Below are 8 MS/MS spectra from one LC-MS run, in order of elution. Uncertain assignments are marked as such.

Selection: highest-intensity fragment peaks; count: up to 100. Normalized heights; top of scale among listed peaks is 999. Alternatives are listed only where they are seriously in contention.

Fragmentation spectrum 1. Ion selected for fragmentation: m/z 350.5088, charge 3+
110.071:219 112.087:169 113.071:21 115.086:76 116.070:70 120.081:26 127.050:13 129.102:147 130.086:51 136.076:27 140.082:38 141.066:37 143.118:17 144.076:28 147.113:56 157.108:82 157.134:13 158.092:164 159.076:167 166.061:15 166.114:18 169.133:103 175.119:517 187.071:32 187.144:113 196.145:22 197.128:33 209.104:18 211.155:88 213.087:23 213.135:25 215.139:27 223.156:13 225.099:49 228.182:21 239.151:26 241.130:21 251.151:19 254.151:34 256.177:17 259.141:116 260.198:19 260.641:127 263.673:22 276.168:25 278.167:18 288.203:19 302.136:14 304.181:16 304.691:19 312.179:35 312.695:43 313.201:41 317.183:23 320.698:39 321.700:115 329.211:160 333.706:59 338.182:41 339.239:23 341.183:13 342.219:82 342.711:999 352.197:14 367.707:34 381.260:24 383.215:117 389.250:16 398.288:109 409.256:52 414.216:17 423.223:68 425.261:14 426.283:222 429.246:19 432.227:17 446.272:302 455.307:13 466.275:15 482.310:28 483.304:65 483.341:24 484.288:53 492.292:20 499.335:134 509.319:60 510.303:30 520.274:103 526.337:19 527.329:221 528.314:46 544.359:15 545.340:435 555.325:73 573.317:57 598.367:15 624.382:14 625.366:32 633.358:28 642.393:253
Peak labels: [(110.07, "H immonium"), (112.09, "R-NH3 immonium"), (157.11, "y1-H2O"), (158.09, "y1-NH3"), (159.08, "a2"), (175.12, "y1"), (187.07, "b2"), (260.64, "y4++"), (302.14, "int. AET"), (312.18, "y2"), (317.18, "y5++"), (352.20, "int. TLH"), (367.71, "y6++"), (383.22, "y3"), (423.22, "y7-H2O++"), (432.23, "y7++"), (520.27, "y4"), (633.36, "y5")]
Leading candidate: DAETLHAHR (confidence 0.99)
Calculated mass: 1048.5050 Da | Share of listed intensity explained: 26% | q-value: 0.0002 | Order taken from the database: D1-A2

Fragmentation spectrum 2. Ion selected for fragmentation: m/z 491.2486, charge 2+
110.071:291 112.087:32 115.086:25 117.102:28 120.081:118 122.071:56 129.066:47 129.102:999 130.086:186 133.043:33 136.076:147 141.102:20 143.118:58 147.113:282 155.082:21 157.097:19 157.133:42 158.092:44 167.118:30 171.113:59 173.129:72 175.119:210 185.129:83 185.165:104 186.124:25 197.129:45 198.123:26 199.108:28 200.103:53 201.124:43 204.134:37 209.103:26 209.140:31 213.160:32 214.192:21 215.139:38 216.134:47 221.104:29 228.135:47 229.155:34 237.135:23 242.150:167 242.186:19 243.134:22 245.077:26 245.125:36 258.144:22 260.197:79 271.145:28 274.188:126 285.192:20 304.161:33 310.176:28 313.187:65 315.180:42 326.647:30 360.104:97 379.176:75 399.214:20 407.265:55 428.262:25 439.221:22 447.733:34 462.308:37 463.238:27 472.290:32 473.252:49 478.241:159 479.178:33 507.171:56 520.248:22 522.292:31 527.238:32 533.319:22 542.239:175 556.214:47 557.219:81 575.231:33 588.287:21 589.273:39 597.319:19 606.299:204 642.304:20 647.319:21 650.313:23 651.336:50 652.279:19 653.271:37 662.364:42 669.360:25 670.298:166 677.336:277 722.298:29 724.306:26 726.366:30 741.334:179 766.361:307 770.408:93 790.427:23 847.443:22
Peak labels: [(120.08, "F immonium"), (129.10, "y1-H2O"), (130.09, "y1-NH3"), (147.11, "y1"), (198.12, "b2-H2O"), (199.11, "b2-NH3"), (216.13, "b2"), (242.19, "y2-H2O"), (260.20, "y2"), (407.27, "y3"), (439.22, "y7-NH3++"), (447.73, "y7++"), (522.29, "y4"), (557.22, "b5-H2O"), (575.23, "b5"), (651.34, "y5"), (722.30, "b6"), (766.36, "y6")]
Leading candidate: SKDEDFLK (confidence 0.99)
Calculated mass: 980.4815 Da | Share of listed intensity explained: 34% | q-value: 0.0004 | Order taken from the database: none

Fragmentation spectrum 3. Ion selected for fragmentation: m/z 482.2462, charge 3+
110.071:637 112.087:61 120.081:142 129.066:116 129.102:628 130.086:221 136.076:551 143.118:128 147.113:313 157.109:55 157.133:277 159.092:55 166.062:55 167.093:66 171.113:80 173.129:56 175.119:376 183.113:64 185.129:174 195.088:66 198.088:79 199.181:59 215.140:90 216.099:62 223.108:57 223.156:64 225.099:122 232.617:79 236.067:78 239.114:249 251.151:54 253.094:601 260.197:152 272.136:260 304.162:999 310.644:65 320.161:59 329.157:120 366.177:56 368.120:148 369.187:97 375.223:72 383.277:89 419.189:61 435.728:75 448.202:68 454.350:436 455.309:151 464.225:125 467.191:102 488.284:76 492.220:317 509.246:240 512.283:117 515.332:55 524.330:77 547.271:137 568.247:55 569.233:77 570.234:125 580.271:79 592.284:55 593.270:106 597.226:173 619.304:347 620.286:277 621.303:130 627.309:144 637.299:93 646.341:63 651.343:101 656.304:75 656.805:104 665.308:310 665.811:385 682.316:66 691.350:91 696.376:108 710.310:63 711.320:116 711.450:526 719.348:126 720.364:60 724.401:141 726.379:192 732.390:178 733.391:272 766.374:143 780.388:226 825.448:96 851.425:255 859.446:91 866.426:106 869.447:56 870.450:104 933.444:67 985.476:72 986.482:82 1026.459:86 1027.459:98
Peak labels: [(110.07, "H immonium"), (112.09, "R-NH3 immonium"), (129.10, "y1-H2O"), (130.09, "y1-NH3"), (136.08, "Y immonium"), (147.11, "y1"), (260.20, "y2"), (272.14, "b2"), (310.64, "b5++"), (329.16, "b3"), (366.18, "int. HDL"), (368.12, "int. DHD"), (375.22, "y3"), (464.23, "a4"), (467.19, "int. VDHD"), (492.22, "b4"), (512.28, "y4"), (592.28, "a5"), (593.27, "b10++"), (620.29, "b5"), (627.31, "y5"), (691.35, "a6"), (719.35, "b6"), (726.38, "y6"), (825.45, "y7"), (933.44, "b8")]
Leading candidate: RN(+0.98)GYQVVDHDLK (confidence 0.99)
Calculated mass: 1443.7106 Da | Share of listed intensity explained: 32% | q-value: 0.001 | Order taken from the database: R1-N2

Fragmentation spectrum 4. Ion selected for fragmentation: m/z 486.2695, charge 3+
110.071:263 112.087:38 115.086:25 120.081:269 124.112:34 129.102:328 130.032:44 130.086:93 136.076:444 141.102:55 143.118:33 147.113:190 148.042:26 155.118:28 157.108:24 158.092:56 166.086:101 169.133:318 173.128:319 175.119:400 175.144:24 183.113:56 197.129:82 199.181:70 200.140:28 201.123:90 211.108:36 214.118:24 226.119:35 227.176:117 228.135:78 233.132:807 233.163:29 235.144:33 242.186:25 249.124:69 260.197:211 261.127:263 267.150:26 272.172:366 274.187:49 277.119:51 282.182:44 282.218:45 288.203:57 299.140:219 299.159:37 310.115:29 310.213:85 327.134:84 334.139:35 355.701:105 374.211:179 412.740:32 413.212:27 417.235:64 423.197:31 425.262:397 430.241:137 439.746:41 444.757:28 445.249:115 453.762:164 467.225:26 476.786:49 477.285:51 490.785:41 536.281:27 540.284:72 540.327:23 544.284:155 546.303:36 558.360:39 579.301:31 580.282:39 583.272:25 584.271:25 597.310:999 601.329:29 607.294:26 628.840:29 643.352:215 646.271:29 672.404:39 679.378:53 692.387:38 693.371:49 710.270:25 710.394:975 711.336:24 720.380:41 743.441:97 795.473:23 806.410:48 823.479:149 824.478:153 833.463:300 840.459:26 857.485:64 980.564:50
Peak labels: [(110.07, "H immonium"), (120.08, "F immonium"), (129.10, "y1-H2O"), (130.09, "y1-NH3"), (147.11, "y1"), (173.13, "a2"), (183.11, "b2-H2O"), (201.12, "b2"), (412.74, "y8++"), (453.76, "y9-NH3++"), (490.79, "y10++"), (540.33, "y5"), (546.30, "y11-H2O++"), (628.84, "y12++"), (824.48, "y8"), (980.56, "y10")]
Leading candidate: TVFEGVGQVHAGKK (confidence 0.30)

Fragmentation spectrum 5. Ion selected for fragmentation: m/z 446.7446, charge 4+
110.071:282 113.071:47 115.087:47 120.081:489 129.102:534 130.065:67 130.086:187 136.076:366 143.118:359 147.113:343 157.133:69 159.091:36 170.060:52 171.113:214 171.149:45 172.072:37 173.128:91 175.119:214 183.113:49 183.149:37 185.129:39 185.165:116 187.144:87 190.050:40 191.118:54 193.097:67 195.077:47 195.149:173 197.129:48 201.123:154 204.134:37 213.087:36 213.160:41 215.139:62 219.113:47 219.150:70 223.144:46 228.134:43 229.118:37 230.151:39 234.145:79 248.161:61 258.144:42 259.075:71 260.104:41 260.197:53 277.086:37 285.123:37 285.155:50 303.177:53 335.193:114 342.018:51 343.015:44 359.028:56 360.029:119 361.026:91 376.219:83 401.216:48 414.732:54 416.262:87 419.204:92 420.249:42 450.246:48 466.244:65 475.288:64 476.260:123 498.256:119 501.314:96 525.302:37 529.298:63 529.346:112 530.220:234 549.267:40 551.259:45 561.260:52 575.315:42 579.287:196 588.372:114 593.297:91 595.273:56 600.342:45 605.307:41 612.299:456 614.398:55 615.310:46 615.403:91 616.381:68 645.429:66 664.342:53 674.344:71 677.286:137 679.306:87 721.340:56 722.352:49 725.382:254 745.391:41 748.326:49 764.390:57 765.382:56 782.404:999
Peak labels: no ion series assigned
Leading candidate: not identified

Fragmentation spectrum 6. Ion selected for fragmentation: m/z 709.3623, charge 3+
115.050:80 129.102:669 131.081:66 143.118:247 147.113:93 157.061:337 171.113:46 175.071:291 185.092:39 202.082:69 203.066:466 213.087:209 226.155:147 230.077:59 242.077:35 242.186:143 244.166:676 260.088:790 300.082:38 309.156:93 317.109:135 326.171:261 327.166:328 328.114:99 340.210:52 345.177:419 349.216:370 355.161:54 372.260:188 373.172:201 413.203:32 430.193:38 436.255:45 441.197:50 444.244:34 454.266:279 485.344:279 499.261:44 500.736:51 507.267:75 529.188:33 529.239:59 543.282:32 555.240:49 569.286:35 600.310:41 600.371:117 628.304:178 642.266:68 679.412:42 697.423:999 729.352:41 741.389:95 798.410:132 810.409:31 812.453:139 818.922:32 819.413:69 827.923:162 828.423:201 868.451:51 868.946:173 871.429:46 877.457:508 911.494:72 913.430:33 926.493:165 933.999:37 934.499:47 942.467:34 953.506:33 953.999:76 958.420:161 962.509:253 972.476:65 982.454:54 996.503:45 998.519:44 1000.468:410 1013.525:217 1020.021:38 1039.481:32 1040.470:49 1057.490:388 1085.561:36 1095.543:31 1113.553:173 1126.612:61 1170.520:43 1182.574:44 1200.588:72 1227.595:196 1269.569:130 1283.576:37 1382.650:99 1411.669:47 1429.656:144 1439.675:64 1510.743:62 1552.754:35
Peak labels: [(129.10, "y1-H2O"), (143.12, "int. GI-CO"), (147.11, "y1"), (171.11, "int. GI"), (175.07, "a2"), (185.09, "int. DP-CO"), (202.08, "int. SN"), (203.07, "b2"), (213.09, "int. DP"), (226.16, "y2-H2O"), (230.08, "int. ND"), (242.08, "b3-H2O"), (244.17, "y2"), (260.09, "b3"), (317.11, "int. SND"), (326.17, "int. PD(+14.02)V"), (340.21, "y6-H2O++"), (345.18, "a4"), (349.22, "y6++"), (355.16, "b4-H2O"), (372.26, "y3"), (373.17, "b4"), (430.19, "int. LSND"), (441.20, "int. DPD(+14.02)V"), (454.27, "int. PD(+14.02)VK"), (499.26, "int. VNRE"), (500.74, "b9++"), (507.27, "y9++"), (529.24, "int. NREE"), (600.37, "y5"), (679.41, "y6-H2O"), (697.42, "y6"), (812.45, "y7"), (818.92, "y14-H2O++"), (819.41, "y14-NH3++"), (827.92, "y14++"), (828.42, "y14++ isotope"), (868.45, "y15-H2O++"), (868.95, "y15-NH3++"), (871.43, "b8"), (877.46, "y15++"), (926.49, "y8"), (934.00, "y16++"), (934.50, "y16++ isotope"), (953.51, "y17-H2O++"), (954.00, "y17-NH3++"), (962.51, "y17++"), (972.48, "a9"), (982.45, "b9-H2O"), (996.50, "y9-NH3"), (1000.47, "b9"), (1013.53, "y9"), (1020.02, "y18++"), (1085.56, "a10"), (1095.54, "b10-H2O"), (1113.55, "b10"), (1126.61, "y10"), (1182.57, "b11-H2O"), (1200.59, "b11"), (1429.66, "b13")]
Leading candidate: SDGIVNREELSNDPD(+14.02)VKPK (confidence 0.55) / SDGIVNREELSNDPDVK(+14.02)PK (confidence 0.15)

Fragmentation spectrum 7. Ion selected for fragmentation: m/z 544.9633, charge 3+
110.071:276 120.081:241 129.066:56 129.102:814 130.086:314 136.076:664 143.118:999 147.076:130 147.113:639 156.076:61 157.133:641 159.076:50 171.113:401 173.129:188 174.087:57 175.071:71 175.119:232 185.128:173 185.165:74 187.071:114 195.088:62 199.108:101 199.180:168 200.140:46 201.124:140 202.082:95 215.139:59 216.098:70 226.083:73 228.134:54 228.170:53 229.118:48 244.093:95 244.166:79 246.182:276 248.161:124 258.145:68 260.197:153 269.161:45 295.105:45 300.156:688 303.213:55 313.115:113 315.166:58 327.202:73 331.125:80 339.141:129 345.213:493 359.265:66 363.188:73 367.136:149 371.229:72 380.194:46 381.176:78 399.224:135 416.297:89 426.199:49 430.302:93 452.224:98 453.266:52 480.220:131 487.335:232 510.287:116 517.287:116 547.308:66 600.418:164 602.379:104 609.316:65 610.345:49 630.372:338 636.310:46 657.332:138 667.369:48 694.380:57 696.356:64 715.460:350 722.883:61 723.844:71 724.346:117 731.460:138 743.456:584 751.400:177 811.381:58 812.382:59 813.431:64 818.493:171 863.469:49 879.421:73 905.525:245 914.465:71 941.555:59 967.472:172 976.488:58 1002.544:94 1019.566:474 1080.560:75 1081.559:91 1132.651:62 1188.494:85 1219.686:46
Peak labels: [(143.12, "a2"), (171.11, "b2"), (175.12, "y1"), (200.14, "y3-NH3++"), (300.16, "b3"), (303.21, "y2"), (313.12, "int. Q(+0.98)NS-H2O"), (315.17, "int. NSI"), (331.13, "int. Q(+0.98)NS"), (416.30, "y3"), (453.27, "y8++"), (487.34, "y4"), (510.29, "y9++"), (600.42, "y5"), (610.35, "y11++"), (667.37, "y12++"), (722.88, "y13-H2O++"), (731.46, "y6"), (818.49, "y7"), (905.53, "y8"), (1002.54, "y9-NH3"), (1019.57, "y9"), (1132.65, "y10"), (1219.69, "y11")]
Leading candidate: AVQ(+0.98)NSINSSMIALKR (confidence 0.80) / AVQN(+0.98)SINSSMIALKR (confidence 0.05)

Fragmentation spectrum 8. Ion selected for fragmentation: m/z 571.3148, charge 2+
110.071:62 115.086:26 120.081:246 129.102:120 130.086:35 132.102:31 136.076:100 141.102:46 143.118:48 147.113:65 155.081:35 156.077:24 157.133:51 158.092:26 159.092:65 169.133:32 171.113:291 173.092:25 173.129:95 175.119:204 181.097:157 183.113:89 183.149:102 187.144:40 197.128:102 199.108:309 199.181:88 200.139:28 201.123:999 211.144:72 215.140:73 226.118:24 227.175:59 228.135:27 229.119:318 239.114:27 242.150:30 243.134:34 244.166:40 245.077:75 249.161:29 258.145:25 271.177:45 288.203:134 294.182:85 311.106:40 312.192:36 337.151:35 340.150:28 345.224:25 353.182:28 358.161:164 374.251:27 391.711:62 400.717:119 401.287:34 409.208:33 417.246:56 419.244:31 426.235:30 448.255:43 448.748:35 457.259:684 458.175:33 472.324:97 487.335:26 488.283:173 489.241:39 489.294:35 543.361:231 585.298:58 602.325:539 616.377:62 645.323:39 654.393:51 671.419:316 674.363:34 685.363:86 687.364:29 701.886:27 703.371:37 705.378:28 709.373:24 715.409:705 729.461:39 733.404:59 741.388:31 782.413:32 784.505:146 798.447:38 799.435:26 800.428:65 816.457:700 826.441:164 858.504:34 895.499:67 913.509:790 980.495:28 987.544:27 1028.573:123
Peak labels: [(132.10, "y1"), (171.11, "int. PT-CO"), (181.10, "int. PT-H2O"), (183.15, "int. LP-CO"), (187.14, "int. TL-CO"), (197.13, "int. TL-H2O"), (199.11, "int. PT"), (200.14, "int. LN-CO"), (201.12, "a2"), (211.14, "int. LP"), (215.14, "int. TL"), (228.14, "int. LN"), (229.12, "b2"), (271.18, "y2-NH3"), (288.20, "y2"), (294.18, "int. LPT-H2O"), (312.19, "int. LPT"), (409.21, "b4-H2O"), (417.25, "y3"), (426.24, "int. PTLN"), (448.26, "y8-H2O++"), (448.75, "y8-NH3++"), (457.26, "y8++"), (488.28, "y4"), (585.30, "y5-NH3"), (602.33, "y5"), (715.41, "y6"), (798.45, "y7-H2O"), (799.44, "y7-NH3"), (816.46, "y7"), (895.50, "y8-H2O"), (913.51, "y8")]
Leading candidate: DLPTLNAERL (confidence 0.99)
Calculated mass: 1140.6139 Da | Share of listed intensity explained: 61% | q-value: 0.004 | Order taken from the database: D1-L2

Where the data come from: The protease used was trypsin. Fragmentation by HCD; spectra measured on Orbitrap Exploris 480.